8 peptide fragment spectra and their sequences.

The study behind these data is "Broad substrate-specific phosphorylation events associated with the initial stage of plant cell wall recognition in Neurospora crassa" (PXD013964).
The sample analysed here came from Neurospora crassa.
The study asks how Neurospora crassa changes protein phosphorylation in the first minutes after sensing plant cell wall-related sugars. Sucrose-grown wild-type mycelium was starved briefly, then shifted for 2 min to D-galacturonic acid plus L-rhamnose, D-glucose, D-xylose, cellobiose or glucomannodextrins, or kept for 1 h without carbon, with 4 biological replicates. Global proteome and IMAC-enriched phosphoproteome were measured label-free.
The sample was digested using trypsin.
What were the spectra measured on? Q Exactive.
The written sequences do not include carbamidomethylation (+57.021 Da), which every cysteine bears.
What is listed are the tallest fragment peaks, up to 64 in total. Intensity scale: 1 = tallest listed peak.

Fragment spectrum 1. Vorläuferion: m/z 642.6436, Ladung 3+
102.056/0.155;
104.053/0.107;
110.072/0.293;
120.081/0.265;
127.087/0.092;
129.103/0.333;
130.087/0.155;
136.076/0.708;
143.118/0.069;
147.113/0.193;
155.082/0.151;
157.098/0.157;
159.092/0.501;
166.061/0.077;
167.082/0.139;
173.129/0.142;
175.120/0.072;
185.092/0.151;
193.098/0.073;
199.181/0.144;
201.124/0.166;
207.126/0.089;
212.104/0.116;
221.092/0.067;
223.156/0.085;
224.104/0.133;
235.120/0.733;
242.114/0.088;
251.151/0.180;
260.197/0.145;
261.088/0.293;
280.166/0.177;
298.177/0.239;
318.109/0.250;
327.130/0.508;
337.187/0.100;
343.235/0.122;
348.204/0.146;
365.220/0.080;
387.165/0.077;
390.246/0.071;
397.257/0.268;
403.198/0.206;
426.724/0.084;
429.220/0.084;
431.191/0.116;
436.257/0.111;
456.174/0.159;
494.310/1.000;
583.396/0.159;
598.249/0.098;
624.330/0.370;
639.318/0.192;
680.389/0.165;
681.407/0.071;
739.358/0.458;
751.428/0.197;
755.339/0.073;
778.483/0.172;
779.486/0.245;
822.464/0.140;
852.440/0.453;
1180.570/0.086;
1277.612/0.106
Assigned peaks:
m/z 147.113: y1 +K
m/z 260.197: y2 +I
m/z 397.257: y3 +H
m/z 494.310: y4 +P
m/z 680.389: y5 +W
m/z 751.428: y6 +A
m/z 822.464: y7 +A
m/z 1180.570: y11
m/z 639.318: y12++ +P
m/z 221.092: b2 +YG
m/z 129.103: y1-H2O
m/z 130.087: y1-NH3
m/z 387.165: b4-H2O
m/z 193.098: a2
m/z 212.104: int(PGG)
m/z 224.104: int(GPS-H2O)
m/z 242.114: int(GPS)
m/z 280.166: int(PSL-H2O)
m/z 298.177: int(PSL)
m/z 327.130: int(PGGD)
m/z 348.204: int(PHI)
m/z 429.220: int(PSLM)
m/z 456.174: int(PGGDE)
m/z 102.056: immonium E
m/z 104.053: immonium M
m/z 110.072: immonium H
m/z 136.076: immonium Y
m/z 159.092: immonium W
Peptide call: YGPSLMPGGDEAAWPHIK
ID confidence: firm
Chemical formula: C88H128N22O25S
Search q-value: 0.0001
Protein's organism: Neurospora crassa
Order not shown by the fragments: Y1-G2, P3-M6, G8-E11

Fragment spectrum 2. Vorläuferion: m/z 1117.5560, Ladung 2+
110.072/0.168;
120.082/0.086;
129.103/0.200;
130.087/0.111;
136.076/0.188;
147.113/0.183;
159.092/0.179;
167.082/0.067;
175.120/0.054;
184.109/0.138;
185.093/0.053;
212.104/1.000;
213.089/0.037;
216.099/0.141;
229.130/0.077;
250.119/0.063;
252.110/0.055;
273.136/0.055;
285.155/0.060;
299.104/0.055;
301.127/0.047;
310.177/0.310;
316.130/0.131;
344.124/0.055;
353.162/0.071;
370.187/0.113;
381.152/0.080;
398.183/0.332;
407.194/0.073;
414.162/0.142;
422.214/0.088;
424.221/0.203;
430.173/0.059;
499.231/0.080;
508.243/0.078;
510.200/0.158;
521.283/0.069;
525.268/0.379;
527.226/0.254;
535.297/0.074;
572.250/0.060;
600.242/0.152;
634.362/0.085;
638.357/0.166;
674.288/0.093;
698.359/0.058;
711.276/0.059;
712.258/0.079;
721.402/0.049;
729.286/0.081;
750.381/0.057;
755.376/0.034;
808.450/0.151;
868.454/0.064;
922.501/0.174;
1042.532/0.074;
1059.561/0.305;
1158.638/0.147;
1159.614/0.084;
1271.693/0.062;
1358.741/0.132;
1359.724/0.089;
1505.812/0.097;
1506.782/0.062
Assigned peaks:
m/z 147.113: y1 +K
m/z 310.177: y2 +Y
m/z 424.221: y3 +N
m/z 525.268: y4 +T
m/z 638.357: y5 +I
m/z 808.450: y7 +GI
m/z 922.501: y8 +N
m/z 1059.561: y9 +H
m/z 1158.638: y10 +V
m/z 1358.741: y12 +SI
m/z 1505.812: y13 +F
m/z 414.162: b4
m/z 600.242: b5 +W
m/z 729.286: b6 +E
m/z 129.103: y1-H2O
m/z 130.087: y1-NH3
m/z 407.194: y3-NH3
m/z 508.243: y4-NH3
m/z 1042.532: y9-NH3
m/z 521.283: y9-H2O++
m/z 711.276: b6-H2O
m/z 712.258: b6-NH3
m/z 572.250: a5
m/z 184.109: int(PN-CO)
m/z 185.093: int(DP-CO)
m/z 212.104: int(PN)
m/z 213.089: int(DP)
m/z 216.099: int(TN)
m/z 252.110: int(HN)
m/z 285.155: int(NGI)
m/z 316.130: int(WE)
m/z 398.183: int(PNW)
m/z 422.214: int(HNGI)
m/z 430.173: int(NWE)
m/z 527.226: int(PNWE)
m/z 110.072: immonium H
m/z 120.082: immonium F
m/z 136.076: immonium Y
m/z 159.092: immonium W
Peptide call: SDPNWEFSIVHNGIITNYK
ID confidence: good
Chemical formula: C102H148N26O31
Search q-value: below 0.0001
Protein's organism: Neurospora crassa
Order not shown by the fragments: S1-N4, S8-I9, G13-I14

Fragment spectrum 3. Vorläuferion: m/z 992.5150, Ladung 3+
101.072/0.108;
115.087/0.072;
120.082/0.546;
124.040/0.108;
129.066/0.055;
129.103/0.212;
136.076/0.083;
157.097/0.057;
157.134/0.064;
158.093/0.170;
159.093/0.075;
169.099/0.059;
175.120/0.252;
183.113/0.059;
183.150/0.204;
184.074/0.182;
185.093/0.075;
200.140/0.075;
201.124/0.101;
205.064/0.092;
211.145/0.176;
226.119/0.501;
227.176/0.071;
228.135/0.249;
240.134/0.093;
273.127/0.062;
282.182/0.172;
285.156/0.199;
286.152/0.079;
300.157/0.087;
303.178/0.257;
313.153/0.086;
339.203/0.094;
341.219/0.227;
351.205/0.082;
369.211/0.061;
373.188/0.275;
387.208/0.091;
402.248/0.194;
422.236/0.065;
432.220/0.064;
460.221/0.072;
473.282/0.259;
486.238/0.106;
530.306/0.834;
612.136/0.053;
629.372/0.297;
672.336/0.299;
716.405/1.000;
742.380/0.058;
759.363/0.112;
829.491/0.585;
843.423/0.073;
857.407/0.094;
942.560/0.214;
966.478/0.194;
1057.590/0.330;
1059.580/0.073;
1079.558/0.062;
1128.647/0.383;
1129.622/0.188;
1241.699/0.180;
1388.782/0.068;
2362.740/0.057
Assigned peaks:
m/z 175.120: y1 +R
m/z 303.178: y3 +GA
m/z 402.248: y4 +V
m/z 473.282: y5 +A
m/z 530.306: y6 +G
m/z 629.372: y7 +V
m/z 716.405: y8 +S
m/z 829.491: y9 +L
m/z 942.560: y10 +L
m/z 1057.590: y11 +D
m/z 1128.647: y12 +A
m/z 1241.699: y13 +L
m/z 1388.782: y14 +F
m/z 205.064: b2 +GM[Oxidation]
m/z 486.238: b5 +PLA
m/z 158.093: y1-NH3
m/z 286.152: y3-NH3
m/z 351.205: b4-CH4SO
m/z 129.066: int(GA)
m/z 129.103: int(VG-CO)
m/z 157.097: int(VG)
m/z 183.113: int(IS-H2O)
m/z 183.150: int(PL-CO)
m/z 185.093: int(SP)
m/z 201.124: int(IS)
m/z 211.145: int(PL)
m/z 226.119: int(PQ)
m/z 227.176: int(LL)
m/z 228.135: int(VGA)
m/z 282.182: int(PLA)
m/z 285.156: int(GAVG)
m/z 300.157: int(LAD)
m/z 313.153: int(SPQ)
m/z 369.211: int(PLAS)
m/z 373.188: int(PQF)
m/z 460.221: int(SPQF)
m/z 672.336: int(PQFLAD)
m/z 101.072: immonium Q
m/z 120.082: immonium F
Peptide call: GM[Oxidation]PLASEMLDTISPQFLADLLSVGAVGAR
ID confidence: firm
Chemical formula: C130H215N33O42S2
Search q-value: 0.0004
Protein's organism: Neurospora crassa
Order not shown by the fragments: G1-M2, P3-A5, S6-Q15, G27-A28

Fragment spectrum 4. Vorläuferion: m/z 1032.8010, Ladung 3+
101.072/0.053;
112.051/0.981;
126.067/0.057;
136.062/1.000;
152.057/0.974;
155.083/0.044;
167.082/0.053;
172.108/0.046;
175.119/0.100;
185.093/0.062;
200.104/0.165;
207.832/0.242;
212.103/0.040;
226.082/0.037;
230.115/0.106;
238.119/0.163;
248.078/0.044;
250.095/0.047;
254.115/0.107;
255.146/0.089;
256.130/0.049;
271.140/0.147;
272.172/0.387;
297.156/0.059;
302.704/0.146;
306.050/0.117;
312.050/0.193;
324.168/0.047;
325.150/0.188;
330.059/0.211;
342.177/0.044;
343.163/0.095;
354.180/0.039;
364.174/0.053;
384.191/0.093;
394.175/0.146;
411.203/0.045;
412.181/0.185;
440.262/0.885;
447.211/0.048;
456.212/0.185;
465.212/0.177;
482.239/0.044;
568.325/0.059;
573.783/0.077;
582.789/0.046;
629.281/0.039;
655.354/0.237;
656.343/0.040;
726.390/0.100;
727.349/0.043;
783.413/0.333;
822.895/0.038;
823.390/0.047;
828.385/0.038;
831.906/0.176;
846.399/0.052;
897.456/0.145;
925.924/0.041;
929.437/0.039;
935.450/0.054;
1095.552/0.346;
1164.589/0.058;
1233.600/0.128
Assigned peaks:
m/z 175.119: y1 +R
m/z 272.172: y2 +P
m/z 172.108: y3++ +A
m/z 440.262: y4 +P
m/z 568.325: y5 +Q
m/z 655.354: y6 +S
m/z 726.390: y7 +A
m/z 783.413: y8 +G
m/z 897.456: y9 +N
m/z 1095.552: y11 +PT
m/z 200.104: b2 +QA
m/z 271.140: b3 +A
m/z 342.177: b4 +A
m/z 846.399: b10
m/z 255.146: y2-NH3
m/z 1164.589: y12-H3PO4
m/z 582.789: y12-H3PO4++
m/z 254.115: b3-NH3
m/z 324.168: b4-H2O
m/z 325.150: b4-NH3
m/z 411.203: b5-H2O
m/z 412.181: b5-NH3
m/z 482.239: b6-H2O
m/z 828.385: b10-H2O
m/z 929.437: b11-H2O
m/z 101.072: a1
m/z 212.103: int(AAS-H2O)
m/z 230.115: int(AAS)
m/z 238.119: int(PSA-H2O)
m/z 256.130: int(PSA)
m/z 297.156: int(QPA)
m/z 343.163: int(PSAS)
m/z 384.191: int(ASQP)
Peptide call: QAAASASSATTQAATPSASSSS[Phospho]PTNGASQPAPR
ID confidence: good
Chemical formula: C120H199N40O54P
Protein's organism: Neurospora crassa
Order not shown by the fragments: Q1-A2, S5-T10, T11-S22, P23-T24

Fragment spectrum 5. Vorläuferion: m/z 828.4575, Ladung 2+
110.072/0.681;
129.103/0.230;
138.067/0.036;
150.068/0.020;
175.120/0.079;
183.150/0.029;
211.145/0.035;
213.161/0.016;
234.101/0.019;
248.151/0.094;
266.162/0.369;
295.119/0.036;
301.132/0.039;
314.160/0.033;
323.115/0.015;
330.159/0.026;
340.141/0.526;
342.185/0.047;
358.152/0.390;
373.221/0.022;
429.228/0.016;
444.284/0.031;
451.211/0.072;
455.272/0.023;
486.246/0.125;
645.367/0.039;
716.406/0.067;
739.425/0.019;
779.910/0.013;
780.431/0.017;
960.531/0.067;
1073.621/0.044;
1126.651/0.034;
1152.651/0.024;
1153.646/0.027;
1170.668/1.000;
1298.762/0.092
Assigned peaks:
m/z 175.120: y1 +R
m/z 645.367: y7
m/z 716.406: y8 +A
m/z 960.531: y10 +MI
m/z 1073.621: y11 +I
m/z 1170.668: y12 +P
m/z 1298.762: y13 +K
m/z 358.152: b3 +GYH
m/z 486.246: b4 +K
m/z 1152.651: y12-H2O
m/z 1153.646: y12-NH3
m/z 340.141: b3-H2O
m/z 330.159: a3
m/z 183.150: int(PI-CO)
m/z 211.145: int(PI)
m/z 266.162: int(HK)
m/z 301.132: int(YH)
m/z 342.185: int(PIM)
m/z 429.228: int(YHK)
m/z 455.272: int(PIMI)
m/z 110.072: immonium H
Peptide call: GYHKPIMIAGGVGTVR
ID confidence: good
Chemical formula: C74H122N22O19S
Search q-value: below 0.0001
Protein's organism: Neurospora crassa
Order not shown by the fragments: G1-H3, M7-I8, G10-V15

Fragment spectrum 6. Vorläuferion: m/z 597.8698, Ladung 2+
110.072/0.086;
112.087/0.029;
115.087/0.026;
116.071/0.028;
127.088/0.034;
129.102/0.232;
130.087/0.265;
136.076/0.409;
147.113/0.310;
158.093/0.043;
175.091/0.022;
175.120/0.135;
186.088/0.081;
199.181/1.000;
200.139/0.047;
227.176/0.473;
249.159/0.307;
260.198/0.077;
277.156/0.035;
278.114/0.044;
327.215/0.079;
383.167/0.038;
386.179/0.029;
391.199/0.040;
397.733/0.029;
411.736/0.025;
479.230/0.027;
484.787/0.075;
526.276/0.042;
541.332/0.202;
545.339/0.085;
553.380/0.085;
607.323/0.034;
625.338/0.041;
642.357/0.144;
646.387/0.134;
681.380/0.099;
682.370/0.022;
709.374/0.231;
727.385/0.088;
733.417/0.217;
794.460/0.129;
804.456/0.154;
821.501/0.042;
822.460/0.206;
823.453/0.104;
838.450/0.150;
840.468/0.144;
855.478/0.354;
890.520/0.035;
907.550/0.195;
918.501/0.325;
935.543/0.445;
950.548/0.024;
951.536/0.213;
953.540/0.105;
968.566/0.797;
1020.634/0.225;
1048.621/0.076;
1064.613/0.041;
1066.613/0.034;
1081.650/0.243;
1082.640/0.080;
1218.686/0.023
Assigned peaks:
m/z 147.113: y1 +K
m/z 260.198: y2 +L
m/z 642.357: y6
m/z 855.478: y8 +GR
m/z 968.566: y9 +L
m/z 484.787: y9++
m/z 1081.650: y10 +L
m/z 541.332: y10++
m/z 227.176: b2 +IL
m/z 553.380: b5 +LGR
m/z 821.501: b8 +PGN
m/z 935.543: b9 +N
m/z 1048.621: b10 +L
m/z 129.102: y1-H2O
m/z 130.087: y1-NH3
m/z 625.338: y6-NH3
m/z 838.450: y8-NH3
m/z 951.536: y9-NH3
m/z 199.181: a2
m/z 907.550: a9
m/z 1020.634: a10
m/z 327.215: int(LGR)
m/z 383.167: int(PGNN)
m/z 112.087: immonium R-NH3
Peptide call: ILLGRPGNNLK
ID confidence: firm
Chemical formula: C53H95N17O14
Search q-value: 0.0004
Protein's organism: Neurospora crassa
Order not shown by the fragments: G4-R5, P6-N8

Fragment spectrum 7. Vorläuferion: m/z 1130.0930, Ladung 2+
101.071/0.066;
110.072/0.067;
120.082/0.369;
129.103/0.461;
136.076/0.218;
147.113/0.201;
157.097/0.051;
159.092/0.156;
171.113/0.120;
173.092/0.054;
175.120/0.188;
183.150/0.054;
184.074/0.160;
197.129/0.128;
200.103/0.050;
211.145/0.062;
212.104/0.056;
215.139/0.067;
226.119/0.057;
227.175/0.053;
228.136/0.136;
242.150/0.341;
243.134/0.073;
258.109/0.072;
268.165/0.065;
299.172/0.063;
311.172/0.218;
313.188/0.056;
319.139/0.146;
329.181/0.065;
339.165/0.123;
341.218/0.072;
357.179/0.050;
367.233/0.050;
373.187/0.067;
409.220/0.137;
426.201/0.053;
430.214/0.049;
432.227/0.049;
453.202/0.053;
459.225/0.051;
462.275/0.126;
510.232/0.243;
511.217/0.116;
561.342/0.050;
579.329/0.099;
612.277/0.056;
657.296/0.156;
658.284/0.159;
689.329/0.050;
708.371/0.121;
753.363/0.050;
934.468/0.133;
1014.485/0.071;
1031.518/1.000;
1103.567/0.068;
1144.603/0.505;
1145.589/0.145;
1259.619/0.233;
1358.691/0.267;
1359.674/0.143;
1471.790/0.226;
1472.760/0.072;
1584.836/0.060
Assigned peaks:
m/z 175.120: y1 +R
m/z 409.220: y3 +SF
m/z 579.329: y5 +AV
m/z 708.371: y6 +E
m/z 934.468: y8 +PE
m/z 1031.518: y9 +P
m/z 1144.603: y10 +L
m/z 1259.619: y11 +D
m/z 1358.691: y12 +V
m/z 1471.790: y13 +I
m/z 258.109: b3 +EAG
m/z 357.179: b4 +V
m/z 1014.485: y9-NH3
m/z 339.165: b4-H2O
m/z 453.202: b5-H2O
m/z 510.232: b6-H2O
m/z 511.217: b6-NH3
m/z 657.296: b7-H2O
m/z 658.284: b7-NH3
m/z 173.092: a2
m/z 329.181: a4
m/z 129.103: int(GV-CO)
m/z 157.097: int(GV)
m/z 171.113: int(AV)
m/z 183.150: int(LP-CO)
m/z 211.145: int(LP)
m/z 227.175: int(II)
m/z 228.136: int(AGV)
m/z 319.139: int(NGF)
m/z 432.227: int(NGFI)
m/z 120.082: immonium F
Peptide call: EAGVNGFIIVDLPPEEAVSFR
ID confidence: firm
Chemical formula: C103H159N25O32
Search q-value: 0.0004
Protein's organism: Neurospora crassa
Order not shown by the fragments: E1-G3, N5-I8, P14-E15, A17-V18, S19-F20

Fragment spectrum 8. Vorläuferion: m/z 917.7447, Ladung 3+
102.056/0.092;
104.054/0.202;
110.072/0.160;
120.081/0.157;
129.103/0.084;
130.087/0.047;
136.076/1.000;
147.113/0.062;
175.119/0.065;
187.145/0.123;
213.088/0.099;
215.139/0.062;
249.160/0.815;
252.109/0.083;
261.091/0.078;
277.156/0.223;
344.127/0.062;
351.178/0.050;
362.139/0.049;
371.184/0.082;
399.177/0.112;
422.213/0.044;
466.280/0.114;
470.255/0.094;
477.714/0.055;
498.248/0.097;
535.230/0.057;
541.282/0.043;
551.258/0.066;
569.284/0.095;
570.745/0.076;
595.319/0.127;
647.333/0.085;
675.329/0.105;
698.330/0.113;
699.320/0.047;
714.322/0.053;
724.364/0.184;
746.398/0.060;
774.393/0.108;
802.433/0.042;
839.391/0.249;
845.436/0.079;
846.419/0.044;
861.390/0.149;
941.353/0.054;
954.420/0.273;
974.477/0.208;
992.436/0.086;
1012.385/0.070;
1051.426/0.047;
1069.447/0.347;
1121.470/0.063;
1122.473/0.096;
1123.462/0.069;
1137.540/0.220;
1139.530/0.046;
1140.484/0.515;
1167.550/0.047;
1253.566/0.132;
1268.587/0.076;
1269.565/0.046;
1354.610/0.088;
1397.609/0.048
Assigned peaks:
m/z 147.113: y1 +K
m/z 466.280: y3 +RY
m/z 595.319: y4 +E
m/z 724.364: y5 +E
m/z 839.391: y6 +D
m/z 954.420: y7 +D
m/z 477.714: y7++
m/z 1069.447: y8 +D
m/z 535.230: y8++
m/z 1140.484: y9 +A
m/z 570.745: y9++
m/z 1253.566: y10 +L
m/z 1354.610: y11 +T
m/z 277.156: b2 +YI
m/z 675.329: b6
m/z 774.393: b7 +V
m/z 845.436: b8 +A
m/z 974.477: b9 +E
m/z 1137.540: b10 +Y
m/z 1268.587: b11 +M
m/z 1397.609: b12 +E
m/z 699.320: b12++
m/z 129.103: y1-H2O
m/z 130.087: y1-NH3
m/z 1051.426: y8-H2O
m/z 1122.473: y9-H2O
m/z 1123.462: y9-NH3
m/z 249.160: a2
m/z 647.333: a6
m/z 746.398: a7
m/z 187.145: int(TL-CO)
m/z 215.139: int(TL)
m/z 252.109: int(GGH)
m/z 261.091: int(ME)
m/z 344.127: int(MET-H2O)
m/z 351.178: int(GGHV)
m/z 362.139: int(MET)
m/z 399.177: int(FGGH)
m/z 102.056: immonium E
m/z 104.054: immonium M
m/z 110.072: immonium H
m/z 120.081: immonium F
m/z 136.076: immonium Y
Peptide call: YIFGGHVAEYMETLADDDEERYK
ID confidence: firm
Chemical formula: C122H175N29O42S
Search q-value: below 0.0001
Protein's organism: Neurospora crassa
Order not shown by the fragments: Y1-I2, F3-H6, R21-Y22